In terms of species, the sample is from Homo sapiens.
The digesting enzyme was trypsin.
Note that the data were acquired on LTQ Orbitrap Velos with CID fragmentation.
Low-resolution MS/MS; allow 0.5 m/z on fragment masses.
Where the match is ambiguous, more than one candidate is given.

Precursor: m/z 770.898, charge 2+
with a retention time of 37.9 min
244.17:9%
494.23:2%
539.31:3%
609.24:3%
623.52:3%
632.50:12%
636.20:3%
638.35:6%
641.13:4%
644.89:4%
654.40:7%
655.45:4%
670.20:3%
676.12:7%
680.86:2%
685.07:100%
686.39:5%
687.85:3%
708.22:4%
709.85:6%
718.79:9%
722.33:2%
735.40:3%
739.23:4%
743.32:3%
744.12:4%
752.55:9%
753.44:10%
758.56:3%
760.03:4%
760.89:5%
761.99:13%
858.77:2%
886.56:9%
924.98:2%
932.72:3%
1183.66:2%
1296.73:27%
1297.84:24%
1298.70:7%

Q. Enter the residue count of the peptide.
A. The peptide is 15 residues long.

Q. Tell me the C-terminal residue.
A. S, serine.

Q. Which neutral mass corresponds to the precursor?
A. Mass (neutral) 1539.781 Da, computed as (m/z − 1.00728) × 2.

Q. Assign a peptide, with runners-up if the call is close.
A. ATPPKQPIVDTSAES
Confidence: 0.99

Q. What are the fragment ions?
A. y(5) = 494.23 | y(6) = 609.24 | b(6) = 623.52 | y(13)(2+) = 685.07 | y(7) = 708.22 | b(14)(2+) = 718.79 | y(14)(2+) = 735.40 | precursor-H2O(2+) = 761.99 | b(9) = 932.72